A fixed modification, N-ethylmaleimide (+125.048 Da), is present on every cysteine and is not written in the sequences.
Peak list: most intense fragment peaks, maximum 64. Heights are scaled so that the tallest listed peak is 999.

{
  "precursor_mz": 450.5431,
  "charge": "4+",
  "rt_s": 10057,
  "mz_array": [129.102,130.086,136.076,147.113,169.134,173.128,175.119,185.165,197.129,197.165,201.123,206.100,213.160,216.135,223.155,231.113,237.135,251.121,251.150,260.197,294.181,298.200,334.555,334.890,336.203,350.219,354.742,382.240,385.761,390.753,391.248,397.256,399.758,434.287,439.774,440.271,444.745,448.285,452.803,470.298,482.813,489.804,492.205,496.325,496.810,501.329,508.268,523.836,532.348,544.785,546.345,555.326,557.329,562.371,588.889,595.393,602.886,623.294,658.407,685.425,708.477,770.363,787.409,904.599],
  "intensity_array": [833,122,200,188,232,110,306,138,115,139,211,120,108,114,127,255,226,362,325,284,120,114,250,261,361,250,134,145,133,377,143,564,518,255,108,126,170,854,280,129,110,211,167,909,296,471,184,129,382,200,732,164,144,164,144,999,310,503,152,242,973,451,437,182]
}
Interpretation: KLDISKLPPVLVVHLK
How sure: very strong, 99%
Precursor mass error: -0.6 ppm
Backbone bonds with an ion: 12 of 15
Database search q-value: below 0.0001
Peak annotations: 129.102 [y1-H2O], 130.086 [y1-NH3], 147.113 [y1], 169.134 [int(PV-CO)], 173.128 [int(IS-CO)], 185.165 [int(VL-CO)], 197.129 [int(PV)], 201.123 [int(IS)], 213.160 [int(VL)], 216.135 [int(SK)], 223.155 [int(HL-CO)], 237.135 [int(VH)], 251.150 [int(HL)], 260.197 [y2], 294.181 [int(PPV)], 298.200 [y5^2], 334.555 [y9^3], 334.890 [y9^3+i], 336.203 [int(VVH)], 350.219 [int(VHL)], 354.742 [y6^2], 390.753 [b7-H2O^2], 391.248 [b7-NH3^2], 397.256 [y3], 399.758 [b7^2], 439.774 [b8-NH3^2], 448.285 [b8^2], 452.803 [y8^2], 470.298 [b4], 496.325 [y4], 496.810 [b9^2], 501.329 [y9^2], 546.345 [b10^2], 557.329 [b5], 595.393 [y5], 602.886 [b11^2], 685.425 [b6], 708.477 [y6], 904.599 [y8]

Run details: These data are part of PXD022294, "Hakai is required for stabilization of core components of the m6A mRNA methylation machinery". The sample originates from Drosophila melanogaster. Experimental condition: strain: S2R+; material: cells; genotype: control knockdown (lacZ dsRNA). The peptides result from digestion with trypsin. Instrument = Q Exactive Plus; fragmentation = HCD.